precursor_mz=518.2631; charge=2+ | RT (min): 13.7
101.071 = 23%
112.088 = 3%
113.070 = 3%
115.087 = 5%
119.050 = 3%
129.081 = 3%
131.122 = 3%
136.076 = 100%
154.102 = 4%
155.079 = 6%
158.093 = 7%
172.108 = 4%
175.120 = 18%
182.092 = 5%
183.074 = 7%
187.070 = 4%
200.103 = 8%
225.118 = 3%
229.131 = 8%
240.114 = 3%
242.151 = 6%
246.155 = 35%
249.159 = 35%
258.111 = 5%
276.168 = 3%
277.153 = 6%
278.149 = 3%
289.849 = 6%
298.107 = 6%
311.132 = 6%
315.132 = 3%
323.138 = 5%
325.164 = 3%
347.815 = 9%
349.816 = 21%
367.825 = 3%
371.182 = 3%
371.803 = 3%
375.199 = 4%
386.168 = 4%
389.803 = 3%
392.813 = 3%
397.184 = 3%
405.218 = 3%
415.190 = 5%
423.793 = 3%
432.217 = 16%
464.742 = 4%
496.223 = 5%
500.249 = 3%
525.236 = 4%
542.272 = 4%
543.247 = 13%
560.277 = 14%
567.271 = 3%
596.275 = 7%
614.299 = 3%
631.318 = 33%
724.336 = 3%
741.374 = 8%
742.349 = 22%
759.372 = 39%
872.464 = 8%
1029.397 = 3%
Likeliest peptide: YLQAQGEAR
How sure: 99%
Other possibilities: none found
Modifications: none | Formula: C44H70N14O15 | Calculated monoisotopic mass: 1034.5145 Da | Precursor mass error: -2.8 ppm | Protein: Membrane protease subunits, stomatin/prohibitin homologs (Cgl1533, Q8NQA5) | Protein positions: 243-251 | Neutral mass: 1034.512 Da | Stretches of unproven order: none
Fragment assignments:
101.07	imm Q
112.09	imm R-NH3
136.08	imm Y
158.09	y1-NH3
172.11	internal QA-CO
175.12	y1
187.07	internal GE
200.10	internal QA
229.13	y2-NH3
242.15	internal LQ
246.16	y2
249.16	a2
258.11	internal GEA
277.15	b2
315.13	internal QGE
371.18	y7-H2O++
375.20	y3
386.17	internal AQGE
405.22	b3
415.19	y4-NH3
432.22	y4
542.27	y5-H2O
543.25	y5-NH3
560.28	y5
614.30	y6-NH3
631.32	y6
741.37	y7-H2O
742.35	y7-NH3
759.37	y7
872.46	y8

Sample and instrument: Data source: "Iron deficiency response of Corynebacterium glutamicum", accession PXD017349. Material from Corynebacterium glutamicum ATCC 13032 was analysed. Sample details: strain: ATCC 13032; genotype: wild type; material: cells; medium: glucose minimal medium; time: late exponential phase; treatment: regular iron; dose: 36 µM iron. Proteins were cut into peptides with trypsin. For these measurements the instrument was TripleTOF 6600.